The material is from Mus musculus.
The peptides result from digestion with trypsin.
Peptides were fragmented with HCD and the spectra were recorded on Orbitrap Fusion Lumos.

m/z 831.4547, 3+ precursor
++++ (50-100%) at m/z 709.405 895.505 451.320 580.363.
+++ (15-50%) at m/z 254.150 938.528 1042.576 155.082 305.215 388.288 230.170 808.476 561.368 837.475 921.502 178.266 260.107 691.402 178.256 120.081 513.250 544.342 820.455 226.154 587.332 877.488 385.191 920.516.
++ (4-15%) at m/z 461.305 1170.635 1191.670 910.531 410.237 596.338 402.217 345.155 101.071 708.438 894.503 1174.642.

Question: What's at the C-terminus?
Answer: Lysine, i.e. K.

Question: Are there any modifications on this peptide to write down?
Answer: Yes, this peptide has a TMTpro tag on K2 and a TMTpro tag on K16.

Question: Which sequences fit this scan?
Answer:
* QK(+304.21)FETPGVMQFSVEEK(+304.21): 99%

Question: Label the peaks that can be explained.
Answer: a1 (101.071); F immonium (120.081); int(PG) (155.082); int(PGV) (254.150); int(MQ) (260.107); whole tag (305.215); int(PGVM) (385.191); b4-H2O²⁺ (410.237); y1 (451.320); int(PGVMQ) (513.250); b2-NH3 (544.342); b2 (561.368); y2 (580.363); b8-H2O²⁺ (587.332); b8²⁺ (596.338); b3 (708.438); y3 (709.405); y4 (808.476); b4-NH3 (820.455); b4 (837.475); y5-H2O (877.488); y5 (895.505); a5 (910.531); b5-H2O (920.516); b5-NH3 (921.502); b5 (938.528); y6 (1042.576); y7 (1170.635); b8-NH3 (1174.642); b8 (1191.670)

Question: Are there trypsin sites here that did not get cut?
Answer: The peptide has 1, after K2.